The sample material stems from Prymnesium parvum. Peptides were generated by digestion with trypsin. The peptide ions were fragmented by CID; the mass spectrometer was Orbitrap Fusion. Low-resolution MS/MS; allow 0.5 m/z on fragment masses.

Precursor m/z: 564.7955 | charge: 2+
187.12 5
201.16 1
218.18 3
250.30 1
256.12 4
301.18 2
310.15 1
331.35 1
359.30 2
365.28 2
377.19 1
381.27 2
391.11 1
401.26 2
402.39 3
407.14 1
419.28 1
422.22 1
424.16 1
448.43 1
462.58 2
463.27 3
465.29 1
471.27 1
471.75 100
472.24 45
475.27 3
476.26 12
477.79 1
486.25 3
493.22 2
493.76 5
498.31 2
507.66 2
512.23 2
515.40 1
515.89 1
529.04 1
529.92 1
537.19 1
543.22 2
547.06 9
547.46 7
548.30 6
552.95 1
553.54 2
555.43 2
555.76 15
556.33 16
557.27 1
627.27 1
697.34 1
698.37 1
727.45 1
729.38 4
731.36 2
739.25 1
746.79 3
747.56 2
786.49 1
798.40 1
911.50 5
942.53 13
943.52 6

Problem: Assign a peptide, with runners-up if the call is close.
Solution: GEPNSELAIAK [99%]

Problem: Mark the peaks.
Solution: 187.12 [b2], 218.18 [y2], 256.12 [a3], 402.39 [y4], 471.75 [y9(2+)], 555.76 [precursor-H2O(2+)], 731.36 [y7], 911.50 [b9], 942.53 [y9], 943.52 [y9 13C]